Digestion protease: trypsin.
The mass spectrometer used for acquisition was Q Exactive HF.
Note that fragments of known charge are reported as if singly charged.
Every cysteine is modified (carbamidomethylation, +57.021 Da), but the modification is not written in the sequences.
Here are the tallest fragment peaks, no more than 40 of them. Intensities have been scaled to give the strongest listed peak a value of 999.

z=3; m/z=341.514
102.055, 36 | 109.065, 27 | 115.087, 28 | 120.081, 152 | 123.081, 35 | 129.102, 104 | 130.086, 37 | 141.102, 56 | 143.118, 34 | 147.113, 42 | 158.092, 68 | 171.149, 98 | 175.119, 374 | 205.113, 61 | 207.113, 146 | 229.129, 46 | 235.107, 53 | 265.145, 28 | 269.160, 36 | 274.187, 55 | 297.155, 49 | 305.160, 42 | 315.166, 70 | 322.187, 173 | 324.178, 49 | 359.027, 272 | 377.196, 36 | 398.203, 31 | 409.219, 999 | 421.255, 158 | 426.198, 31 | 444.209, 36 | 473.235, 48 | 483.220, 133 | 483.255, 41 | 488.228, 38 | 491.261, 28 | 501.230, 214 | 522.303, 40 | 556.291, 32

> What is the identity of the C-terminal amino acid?
R (arginine).

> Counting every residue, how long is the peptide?
9 amino acid residues.

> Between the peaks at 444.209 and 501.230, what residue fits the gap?
Here the gap is 57.021, a match for glycine (G) with its residue mass of 57.021.

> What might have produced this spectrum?
KADEGISFR
Certainty: 99%

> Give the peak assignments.
409.22 y3+; 175.12 y1+; 501.23 b5+; 322.19 y2+; 120.08 imm F; 207.11 int SF-CO; 483.22 b5-H2O+; 315.17 b3+; 158.09 y1-NH3+; 205.11 y3++; 235.11 int SF; 297.16 b3-H2O+; 473.24 a5+; 305.16 y2-NH3+; 522.30 y4+; 102.06 imm E; 444.21 b4+; 426.20 b4-H2O+

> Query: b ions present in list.
b3, b4 and b5.

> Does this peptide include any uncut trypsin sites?
1, located after K1.

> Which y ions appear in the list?
y1, y2, y3 and y4.

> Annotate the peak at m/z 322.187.
The identity of the m/z 322.187 peak is y2+: the last 2 residues (FR), charge 1+.